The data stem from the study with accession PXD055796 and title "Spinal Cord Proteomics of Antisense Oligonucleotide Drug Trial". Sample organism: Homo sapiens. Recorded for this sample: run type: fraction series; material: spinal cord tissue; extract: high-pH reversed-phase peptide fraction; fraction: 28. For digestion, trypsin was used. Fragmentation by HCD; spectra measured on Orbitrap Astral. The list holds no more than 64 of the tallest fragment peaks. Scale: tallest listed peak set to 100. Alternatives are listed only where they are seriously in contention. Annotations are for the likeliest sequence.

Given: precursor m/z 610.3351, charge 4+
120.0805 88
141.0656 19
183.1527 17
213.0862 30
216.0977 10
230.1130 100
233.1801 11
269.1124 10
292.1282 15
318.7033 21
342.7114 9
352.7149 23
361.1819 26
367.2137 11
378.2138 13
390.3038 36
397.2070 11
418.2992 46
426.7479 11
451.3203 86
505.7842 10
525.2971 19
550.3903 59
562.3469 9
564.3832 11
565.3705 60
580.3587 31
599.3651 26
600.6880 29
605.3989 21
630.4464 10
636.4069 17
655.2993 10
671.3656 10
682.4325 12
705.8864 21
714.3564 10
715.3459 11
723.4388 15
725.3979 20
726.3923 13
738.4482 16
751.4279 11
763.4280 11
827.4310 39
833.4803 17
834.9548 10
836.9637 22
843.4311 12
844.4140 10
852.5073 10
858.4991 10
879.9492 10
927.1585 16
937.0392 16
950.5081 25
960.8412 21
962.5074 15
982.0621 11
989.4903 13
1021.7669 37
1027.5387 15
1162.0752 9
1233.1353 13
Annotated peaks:
451.3203  y1
550.3903  y2
738.4482  y4
418.2992  b1
565.3705  b2
636.4069  b3
723.4388  b4
833.4803  b5-H2O
390.3038  a1
216.0977  int ASG
292.1282  int SGF
120.0805  imm. F
Rank 1: [+304.2071]-IFASQASGFSDALTGMVK[+304.2071] (0.90)
Modifications: a TMTpro tag on the N-terminus and a TMTpro tag on K18 | Molecular formula: C97[13C]14H178N22[15N]4O32S | Calculated monoisotopic mass: 2437.3172 Da | Intensity explained: 34% | Cleavages seen: 7 of 17 | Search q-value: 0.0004 | Protein: Collagen alpha-1(XIV) chain (COL14A1, Q05707) | Protein positions: 899-916 | Precursor neutral mass: 2437.311 Da | Stretches of unproven order: Q5-T14, G15-M16